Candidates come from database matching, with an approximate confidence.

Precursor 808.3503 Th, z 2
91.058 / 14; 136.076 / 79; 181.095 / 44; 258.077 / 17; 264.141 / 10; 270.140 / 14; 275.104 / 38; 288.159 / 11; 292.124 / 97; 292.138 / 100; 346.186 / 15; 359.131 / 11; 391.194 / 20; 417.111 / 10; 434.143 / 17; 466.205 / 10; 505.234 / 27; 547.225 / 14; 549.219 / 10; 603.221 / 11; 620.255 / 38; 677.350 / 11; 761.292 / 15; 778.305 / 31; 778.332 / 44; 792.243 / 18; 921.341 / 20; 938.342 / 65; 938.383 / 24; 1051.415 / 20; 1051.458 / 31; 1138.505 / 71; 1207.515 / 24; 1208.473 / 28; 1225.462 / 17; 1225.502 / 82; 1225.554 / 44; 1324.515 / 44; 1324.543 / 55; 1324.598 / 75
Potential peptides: {"YQVSSLC(cam)GTDNEDK": "99%"}
Mods: carbamidomethylation on C7 | Formula: C65H102N18O28S | Calculated monoisotopic mass: 1614.6832 Da | Intensity explained: 50% | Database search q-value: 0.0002 | From protein: Zinc finger MYM-type protein 2 (ZMYM2, Q9UBW7) | Organism: Homo sapiens | Precursor neutral mass: 1614.686 Da | Stretches of unproven order: Y1-Q2, G8-T9, E12-K14
Peaks accounted for:
91.058 / 14 unassigned; 136.076 / 79 imm(Y); 181.095 / 44 unassigned; 258.077 / 17 unassigned; 264.141 / 10 unassigned; 270.140 / 14 unassigned; 275.104 / 38 b2-NH3; 288.159 / 11 unassigned; 292.124 / 97 b2; 292.138 / 100 unassigned; 346.186 / 15 unassigned; 359.131 / 11 unassigned; 391.194 / 20 b3; 417.111 / 10 unassigned; 434.143 / 17 unassigned; 466.205 / 10 unassigned; 505.234 / 27 y4; 547.225 / 14 unassigned; 549.219 / 10 unassigned; 603.221 / 11 y5-NH3; 620.255 / 38 y5; 677.350 / 11 unassigned; 761.292 / 15 y7-NH3; 778.305 / 31 unassigned; 778.332 / 44 y7; 792.243 / 18 unassigned; 921.341 / 20 y8-NH3; 938.342 / 65 y8; 938.383 / 24 unassigned; 1051.415 / 20 y9; 1051.458 / 31 unassigned; 1138.505 / 71 unassigned; 1207.515 / 24 b11-H2O; 1208.473 / 28 b11-NH3; 1225.462 / 17 unassigned; 1225.502 / 82 b11; 1225.554 / 44 unassigned; 1324.515 / 44 unassigned; 1324.543 / 55 y12; 1324.598 / 75 unassigned

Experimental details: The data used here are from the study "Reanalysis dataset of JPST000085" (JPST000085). The sample comes from Homo sapiens. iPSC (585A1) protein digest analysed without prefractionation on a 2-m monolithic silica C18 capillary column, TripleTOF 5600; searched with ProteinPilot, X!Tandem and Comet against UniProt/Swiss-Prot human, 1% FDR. Recorded for this sample: strain: 585A1 induced pluripotent stem cell line; material: cells. Digestion was done with trypsin. The experiment used TripleTOF 5600 as its mass spectrometer.